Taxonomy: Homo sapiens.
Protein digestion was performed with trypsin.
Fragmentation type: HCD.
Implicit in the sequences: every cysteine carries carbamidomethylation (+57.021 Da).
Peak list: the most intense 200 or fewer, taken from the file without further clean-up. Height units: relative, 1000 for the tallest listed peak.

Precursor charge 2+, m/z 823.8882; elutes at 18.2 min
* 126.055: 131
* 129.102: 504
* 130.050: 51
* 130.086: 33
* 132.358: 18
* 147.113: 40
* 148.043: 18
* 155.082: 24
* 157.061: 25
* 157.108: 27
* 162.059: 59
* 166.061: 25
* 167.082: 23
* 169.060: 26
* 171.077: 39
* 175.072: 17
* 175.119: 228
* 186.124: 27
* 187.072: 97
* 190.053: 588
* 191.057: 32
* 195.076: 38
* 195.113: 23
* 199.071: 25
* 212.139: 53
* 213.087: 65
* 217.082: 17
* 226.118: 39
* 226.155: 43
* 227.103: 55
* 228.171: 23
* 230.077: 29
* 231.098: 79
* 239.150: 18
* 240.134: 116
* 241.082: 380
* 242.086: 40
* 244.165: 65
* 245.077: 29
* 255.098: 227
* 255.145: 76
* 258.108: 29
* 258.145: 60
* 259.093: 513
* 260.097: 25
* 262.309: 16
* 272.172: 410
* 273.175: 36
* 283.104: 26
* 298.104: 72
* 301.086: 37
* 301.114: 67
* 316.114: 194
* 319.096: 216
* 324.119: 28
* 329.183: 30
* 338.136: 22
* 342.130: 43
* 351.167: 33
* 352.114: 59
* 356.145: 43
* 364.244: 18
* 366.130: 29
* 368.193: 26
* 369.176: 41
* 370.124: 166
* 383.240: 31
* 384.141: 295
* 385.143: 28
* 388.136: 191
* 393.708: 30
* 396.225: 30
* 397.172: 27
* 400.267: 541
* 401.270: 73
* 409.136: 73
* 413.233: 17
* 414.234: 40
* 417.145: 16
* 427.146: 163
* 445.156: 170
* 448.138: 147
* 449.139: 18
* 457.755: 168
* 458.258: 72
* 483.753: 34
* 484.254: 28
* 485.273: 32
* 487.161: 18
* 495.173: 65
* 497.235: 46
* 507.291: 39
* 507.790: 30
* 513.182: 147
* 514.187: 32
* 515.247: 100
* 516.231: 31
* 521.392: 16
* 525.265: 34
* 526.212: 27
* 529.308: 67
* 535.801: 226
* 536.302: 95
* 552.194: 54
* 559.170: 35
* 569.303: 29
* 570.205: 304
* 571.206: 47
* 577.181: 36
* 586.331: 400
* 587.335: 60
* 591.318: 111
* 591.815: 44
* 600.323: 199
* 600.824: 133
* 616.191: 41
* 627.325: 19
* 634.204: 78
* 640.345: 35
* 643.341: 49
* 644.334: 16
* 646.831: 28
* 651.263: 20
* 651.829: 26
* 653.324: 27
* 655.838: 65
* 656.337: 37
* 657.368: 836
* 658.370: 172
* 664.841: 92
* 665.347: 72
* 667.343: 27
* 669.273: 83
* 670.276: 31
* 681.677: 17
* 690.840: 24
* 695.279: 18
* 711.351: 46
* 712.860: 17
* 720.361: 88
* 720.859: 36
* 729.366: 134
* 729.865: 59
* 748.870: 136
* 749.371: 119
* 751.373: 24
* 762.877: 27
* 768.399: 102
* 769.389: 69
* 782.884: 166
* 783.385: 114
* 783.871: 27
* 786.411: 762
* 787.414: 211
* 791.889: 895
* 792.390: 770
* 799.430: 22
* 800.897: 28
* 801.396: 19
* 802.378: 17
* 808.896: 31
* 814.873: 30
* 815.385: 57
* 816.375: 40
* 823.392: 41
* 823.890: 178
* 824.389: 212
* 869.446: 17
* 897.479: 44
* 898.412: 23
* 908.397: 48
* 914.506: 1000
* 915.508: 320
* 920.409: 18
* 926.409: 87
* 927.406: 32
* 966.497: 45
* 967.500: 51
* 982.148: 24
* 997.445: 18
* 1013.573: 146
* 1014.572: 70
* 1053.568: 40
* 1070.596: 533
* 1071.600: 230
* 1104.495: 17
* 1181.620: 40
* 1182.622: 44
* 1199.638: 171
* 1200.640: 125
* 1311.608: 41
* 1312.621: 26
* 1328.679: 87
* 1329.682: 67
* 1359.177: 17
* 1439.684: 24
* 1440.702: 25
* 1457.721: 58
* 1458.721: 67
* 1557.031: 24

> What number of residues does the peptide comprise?
Its length is 14 residues.

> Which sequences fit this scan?
1) [+42.0106]-M[+15.9949]EEEGVKEAGEKPR	high

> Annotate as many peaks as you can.
y1 175.119
y2 272.172
y3 400.267
y4 529.308
y5 586.331
y6 657.368
y7 786.411
y7²⁺ 393.708
y8 914.506
y8²⁺ 457.755
y9 1013.573
y9²⁺ 507.291
y10 1070.596
y10²⁺ 535.801
y11 1199.638
y11²⁺ 600.323
y12 1328.679
y12²⁺ 664.841
y13 1457.721
y13²⁺ 729.366
b1 190.053
b2 319.096
b3 448.138
b4 577.181
b5 634.204
y1-H2O 157.108
y2-NH3 255.145
y3-NH3 383.240
y5-NH3 569.303
y6-NH3 640.345
y7-H2O 768.399
y7-NH3 769.389
y8-NH3 897.479
y10-NH3 1053.568
y11-H2O 1181.620
y11-NH3 1182.622
y11-H2O²⁺ 591.318
y12-H2O²⁺ 655.838
y13-NH3 1440.702
y13-H2O²⁺ 720.361
b2-CH4SO 255.098
b2-H2O 301.086
b3-CH4SO 384.141
b4-CH4SO 513.182
b4-H2O 559.170
b5-CH4SO 570.205
b5-H2O 616.191
b6-CH4SO 669.273
b8-CH4SO 926.409
b9-CH4SO 997.445
b12-CH4SO 1311.608
a1 162.059
precursor-CH4SO²⁺ 791.889
precursor²⁺ 823.890
internal EG-H2O 169.060
internal EG 187.072
internal KP 226.155
internal VK 228.171
internal EE-CO 231.098
internal KE-H2O 240.134
internal EE-H2O 241.082
internal EAG 258.108
internal KE 258.145
internal EE 259.093
internal EEG-H2O 298.104
internal EEG 316.114
internal KEA 329.183
internal EEE-H2O 370.124
internal EEE 388.136
internal EGVK 414.234
internal EEEG 445.156
b1+i 191.057
internal EE-H2O+i 242.086
internal EE+i 260.097
y2+i 273.175
b3-CH4SO+i 385.143
y3+i 401.270
b3+i 449.139
y8²⁺+i 458.258
y9²⁺+i 507.790
b4-CH4SO+i 514.187
y10²⁺+i 536.302
b5-CH4SO+i 571.206
y5+i 587.335
y11-H2O²⁺+i 591.815
y11²⁺+i 600.824
y12-H2O²⁺+i 656.337
y6+i 658.370
y12²⁺+i 665.347
b6-CH4SO+i 670.276
y13-H2O²⁺+i 720.859
y13²⁺+i 729.865
y7+i 787.414
precursor-CH4SO²⁺+i 792.390
precursor²⁺+i 824.389
y8+i 915.508
b8-CH4SO+i 927.406
y9+i 1014.572
y10+i 1071.600
y11+i 1200.640
b12-CH4SO+i 1312.621
y12+i 1329.682
y13+i 1458.721

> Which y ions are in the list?
y1, y2, y3, y4, y5, y6, y7, y8, y9, y10, y11, y12 and y13.